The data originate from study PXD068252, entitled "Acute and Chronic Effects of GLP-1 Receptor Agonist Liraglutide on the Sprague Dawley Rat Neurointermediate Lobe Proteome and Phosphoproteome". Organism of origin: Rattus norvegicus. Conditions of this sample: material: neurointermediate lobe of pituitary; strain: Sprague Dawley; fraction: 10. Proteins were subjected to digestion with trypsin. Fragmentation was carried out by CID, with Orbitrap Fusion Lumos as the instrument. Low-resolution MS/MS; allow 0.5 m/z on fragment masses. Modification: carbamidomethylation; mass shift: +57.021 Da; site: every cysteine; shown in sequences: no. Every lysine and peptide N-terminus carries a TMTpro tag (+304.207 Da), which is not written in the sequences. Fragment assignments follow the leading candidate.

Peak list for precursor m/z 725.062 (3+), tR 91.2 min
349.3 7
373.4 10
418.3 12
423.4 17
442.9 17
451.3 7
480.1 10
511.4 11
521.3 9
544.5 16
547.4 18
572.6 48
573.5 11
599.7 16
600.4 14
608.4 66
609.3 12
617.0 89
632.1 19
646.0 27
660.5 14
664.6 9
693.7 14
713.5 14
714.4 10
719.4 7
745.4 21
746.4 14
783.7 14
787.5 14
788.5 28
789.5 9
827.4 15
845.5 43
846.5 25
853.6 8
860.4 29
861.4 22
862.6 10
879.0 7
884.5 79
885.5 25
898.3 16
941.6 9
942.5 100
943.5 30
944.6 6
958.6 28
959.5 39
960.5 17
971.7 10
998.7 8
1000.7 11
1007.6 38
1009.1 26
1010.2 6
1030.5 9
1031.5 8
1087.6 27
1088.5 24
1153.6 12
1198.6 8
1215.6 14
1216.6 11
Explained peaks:
521.3	y5
745.4	y7
373.4	y7++
860.4	y8
959.5	y9
1030.5	y10
1087.6	y11
544.5	y11++
1215.6	y12
693.7	y14++
418.3	b1
547.4	b2
660.5	b3
788.5	b4
845.5	b5
958.6	b6
783.7	b12++
898.3	b15++
971.7	b16++
1198.6	y12-NH3
941.6	b6-NH3
853.6	b14-H2O++
608.4	y6 or y12++
827.4	b5-H2O or b13++
719.4	p-H2O+++
789.5	b4 iso1
846.5	b5 iso1
960.5	y9 iso1
1031.5	y10 iso1
1216.6	y12 iso1
Best hit: LELQGIQGAVDHSAAFGR
Posterior probability: 0.99
Alternatives: nothing close
Mods: only the fixed ones; Chemical formula: C89[13C]7H154N26[15N]2O29; Theoretical neutral mass: 2172.1612 Da; Backbone bonds with an ion: 15 of 17; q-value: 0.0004; Neutral mass: 2172.164 Da